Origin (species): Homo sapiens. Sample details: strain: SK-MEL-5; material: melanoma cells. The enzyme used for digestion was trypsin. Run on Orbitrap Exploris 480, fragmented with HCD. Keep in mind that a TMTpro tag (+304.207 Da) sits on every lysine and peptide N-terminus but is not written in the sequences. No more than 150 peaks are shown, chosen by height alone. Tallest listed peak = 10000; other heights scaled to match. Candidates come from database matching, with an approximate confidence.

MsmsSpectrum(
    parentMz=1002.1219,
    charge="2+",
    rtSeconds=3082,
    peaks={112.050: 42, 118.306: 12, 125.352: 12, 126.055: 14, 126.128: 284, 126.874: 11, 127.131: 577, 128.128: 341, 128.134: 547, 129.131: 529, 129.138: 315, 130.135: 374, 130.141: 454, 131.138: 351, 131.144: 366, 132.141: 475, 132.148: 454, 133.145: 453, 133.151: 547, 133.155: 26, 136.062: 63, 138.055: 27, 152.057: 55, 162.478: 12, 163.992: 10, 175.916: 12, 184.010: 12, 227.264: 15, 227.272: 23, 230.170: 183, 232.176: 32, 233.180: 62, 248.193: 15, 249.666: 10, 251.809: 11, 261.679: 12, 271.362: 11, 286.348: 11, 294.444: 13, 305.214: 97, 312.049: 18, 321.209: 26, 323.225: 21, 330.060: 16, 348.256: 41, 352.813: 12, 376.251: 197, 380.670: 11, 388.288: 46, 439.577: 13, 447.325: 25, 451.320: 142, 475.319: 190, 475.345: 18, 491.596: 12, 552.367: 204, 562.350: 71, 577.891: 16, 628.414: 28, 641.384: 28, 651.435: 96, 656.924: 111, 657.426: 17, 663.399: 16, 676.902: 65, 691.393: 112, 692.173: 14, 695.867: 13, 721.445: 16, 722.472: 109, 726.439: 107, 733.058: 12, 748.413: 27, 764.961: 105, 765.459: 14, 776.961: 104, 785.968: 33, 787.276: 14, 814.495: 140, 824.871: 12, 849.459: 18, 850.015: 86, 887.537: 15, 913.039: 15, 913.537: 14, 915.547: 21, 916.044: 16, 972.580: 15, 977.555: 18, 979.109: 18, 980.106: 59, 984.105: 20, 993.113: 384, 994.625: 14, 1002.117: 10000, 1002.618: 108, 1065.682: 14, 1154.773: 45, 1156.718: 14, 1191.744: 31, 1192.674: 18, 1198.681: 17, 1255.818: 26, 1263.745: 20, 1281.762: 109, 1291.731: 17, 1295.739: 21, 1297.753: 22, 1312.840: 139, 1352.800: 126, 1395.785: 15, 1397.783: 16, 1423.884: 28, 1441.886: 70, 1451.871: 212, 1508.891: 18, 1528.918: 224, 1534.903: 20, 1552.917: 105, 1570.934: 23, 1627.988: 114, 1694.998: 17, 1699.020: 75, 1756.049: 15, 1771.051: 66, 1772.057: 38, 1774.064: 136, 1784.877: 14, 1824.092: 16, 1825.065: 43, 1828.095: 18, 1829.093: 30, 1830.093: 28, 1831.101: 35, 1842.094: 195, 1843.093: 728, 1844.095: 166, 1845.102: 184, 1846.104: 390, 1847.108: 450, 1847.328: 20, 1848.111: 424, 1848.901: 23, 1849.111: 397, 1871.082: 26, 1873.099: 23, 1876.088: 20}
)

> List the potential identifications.
1. AVSEGTKAVTK 99%

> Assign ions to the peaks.
126.13 (reporter) | 127.13 (reporter) | 128.13 (reporter) | 128.13 (reporter) | 129.13 (reporter) | 129.14 (reporter) | 130.14 (reporter) | 130.14 (reporter) | 131.14 (reporter) | 131.14 (reporter) | 132.14 (reporter) | 132.15 (reporter) | 133.15 (reporter) | 133.15 (reporter) | 133.16 (reporter) | 305.21 (tag ion) | 348.26 (a1) | 376.25 (b1) | 447.33 (a2) | 451.32 (y1) | 475.32 (b2) | 552.37 (y2) | 562.35 (b3) | 577.89 (y5++) | 628.41 (y6++) | 641.38 (b7++) | 651.44 (y3) | 656.92 (y7++) | 657.43 (y7++ 13C) | 663.40 (a4) | 676.90 (b8++) | 691.39 (b4) | 721.45 (y8++) | 722.47 (y4) | 726.44 (b9++) | 748.41 (b5) | 764.96 (y9++) | 765.46 (y9++ 13C) | 776.96 (b10++) | 814.50 (y10++) | 849.46 (b6) | 993.11 (precursor-H2O++) | 1002.12 (precursor++) | 1002.62 (precursor++ 13C) | 1154.77 (y5) | 1255.82 (y6) | 1263.75 (b7-H2O) | 1281.76 (b7) | 1312.84 (y7) | 1352.80 (b8) | 1423.88 (y8-H2O) | 1441.89 (y8) | 1451.87 (b9) | 1528.92 (y9) | 1534.90 (b10-H2O) | 1552.92 (b10) | 1627.99 (y10)